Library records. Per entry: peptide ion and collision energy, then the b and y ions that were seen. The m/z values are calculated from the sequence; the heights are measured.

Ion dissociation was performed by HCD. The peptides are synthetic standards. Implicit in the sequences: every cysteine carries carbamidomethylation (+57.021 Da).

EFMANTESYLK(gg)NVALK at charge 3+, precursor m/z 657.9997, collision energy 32
```
147.11(600) "y1"
260.20(500) "y2"
277.12(890) "b2"
331.23(580) "y3"
393.75(70) "y6(2+)"
408.16(70) "b3"
430.30(230) "y4"
450.29(210) "y7(2+)"
531.82(140) "y8(2+)"
544.35(810) "y5"
575.33(150) "y9(2+)"
639.86(110) "y10(2+)"
690.38(300) "y11(2+)"
747.40(280) "y12(2+)"
782.92(340) "y13(2+)"
786.48(1000) "y6"
848.44(210) "y14(2+)"
899.57(770) "y7"
1062.63(510) "y8"
1149.66(870) "y9"
1278.71(310) "y10"
1379.75(170) "y11"
```

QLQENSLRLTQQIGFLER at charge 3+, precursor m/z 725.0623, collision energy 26
```
175.12(69) "y1"
242.15(241) "b2"
370.21(69) "b3"
417.25(34) "y3"
564.31(103) "y4"
621.34(724) "y5"
680.89(138) "y11(2+)"
720.38(69) "b12(2+)"
734.42(241) "y6"
737.43(138) "y12(2+)"
780.95(241) "y13(2+)"
837.97(483) "y14(2+)"
862.48(207) "y7"
902.49(586) "y15(2+)"
966.52(1000) "y16(2+)"
990.54(138) "y8"
1023.06(69) "y17(2+)"
1091.58(34) "y9"
```

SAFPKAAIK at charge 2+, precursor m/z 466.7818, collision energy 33
```
147.11(260) "y1"
159.08(230) "b2"
260.20(80) "y2"
306.14(50) "b3"
314.21(300) "y6(2+)"
331.23(60) "y3"
387.75(320) "y7(2+)"
402.27(150) "y4"
423.27(80) "y8(2+)"
530.37(120) "y5"
602.33(30) "b6"
627.42(1000) "y6"
673.37(120) "b7"
774.49(200) "y7"
786.45(30) "b8"
845.52(20) "y8"
```

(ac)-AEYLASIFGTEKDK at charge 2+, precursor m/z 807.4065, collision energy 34
```
147.11(30) "y1"
243.10(580) "b2"
262.14(70) "y2"
390.23(120) "y3"
406.16(1000) "b3"
512.77(10) "y9(2+)"
519.24(460) "b4"
548.29(40) "y10(2+)"
590.28(130) "b5"
604.83(60) "y11(2+)"
620.33(60) "y5"
677.35(250) "y6"
686.36(60) "y12(2+)"
750.88(30) "y13(2+)"
824.41(440) "y7"
937.50(150) "y8"
1024.53(440) "y9"
1095.57(600) "y10"
1208.65(210) "y11"
1371.72(50) "y12"
```

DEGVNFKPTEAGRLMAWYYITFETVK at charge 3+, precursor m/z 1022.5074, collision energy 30
```
147.11(194) "y1"
245.08(129) "b2"
246.18(129) "y2"
302.10(484) "b3"
347.23(161) "y3"
401.17(129) "b4"
476.27(97) "y4"
515.21(65) "b5"
623.34(32) "y5"
662.28(129) "b6"
724.39(129) "y6"
790.37(32) "b7"
858.92(32) "b16(2+)"
887.43(129) "b8"
951.96(65) "b17(2+)"
975.00(65) "y16(2+)"
1000.53(129) "y8"
1033.49(161) "b18(2+)"
1115.03(194) "b19(2+)"
1138.57(1000) "y19(2+)"
1163.60(97) "y9"
1171.57(129) "b20(2+)"
1202.62(258) "y20(2+)"
1222.09(65) "b21(2+)"
1276.16(129) "y21(2+)"
1333.18(194) "y22(2+)"
1349.68(32) "y10"
1401.68(129) "b13"
```

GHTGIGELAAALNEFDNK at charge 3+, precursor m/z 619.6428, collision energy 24
```
147.11(60) "y1"
195.09(40) "b2"
261.16(180) "y2"
296.14(20) "b3"
326.66(50) "b7(2+)"
376.18(160) "y3"
383.20(320) "b8(2+)"
383.67(60) "y6(2+)"
418.72(680) "b9(2+)"
440.21(100) "y7(2+)"
454.24(670) "b10(2+)"
466.24(70) "b5"
475.73(50) "y8(2+)"
489.75(470) "b11(2+)"
511.25(110) "y9(2+)"
523.25(280) "y4"
546.30(100) "b12(2+)"
546.77(40) "y10(2+)"
603.32(50) "b13(2+)"
652.30(670) "b7"
667.83(80) "y12(2+)"
741.37(10) "b15(2+)"
765.39(440) "b8"
766.34(1000) "y6"
798.89(10) "b16(2+)"
836.43(400) "b9"
879.42(640) "y7"
907.46(320) "b10"
950.46(530) "y8"
978.50(460) "b11"
1021.49(420) "y9"
1091.58(70) "b12"
1092.53(110) "y10"
1205.62(20) "y11"
```

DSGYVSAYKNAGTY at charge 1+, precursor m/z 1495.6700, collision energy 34
```
182.08(50) "y1"
203.07(90) "b2"
260.09(340) "b3"
283.13(60) "y2"
340.15(40) "y3"
411.19(30) "y4"
423.15(1000) "b4"
522.22(410) "b5"
525.23(80) "y5"
609.25(190) "b6"
653.33(700) "y6"
680.29(270) "b7"
816.39(230) "y7"
843.35(110) "b8"
887.43(70) "y8"
971.45(30) "b9"
974.46(100) "y9"
1073.53(20) "y10"
1085.49(230) "b10"
1156.53(130) "b11"
```

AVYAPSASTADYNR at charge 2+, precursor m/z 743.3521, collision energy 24
```
171.11(90) "b2"
334.18(620) "b3"
405.21(310) "b4"
452.23(40) "y3"
502.27(20) "b5"
541.25(760) "y10(2+)"
567.25(30) "y4"
576.77(210) "y11(2+)"
638.29(30) "y5"
658.30(80) "y12(2+)"
660.34(20) "b7"
739.34(40) "y6"
826.37(110) "y7"
897.41(50) "y8"
984.44(60) "y9"
1081.49(1000) "y10"
1152.53(110) "y11"
1315.59(60) "y12"
```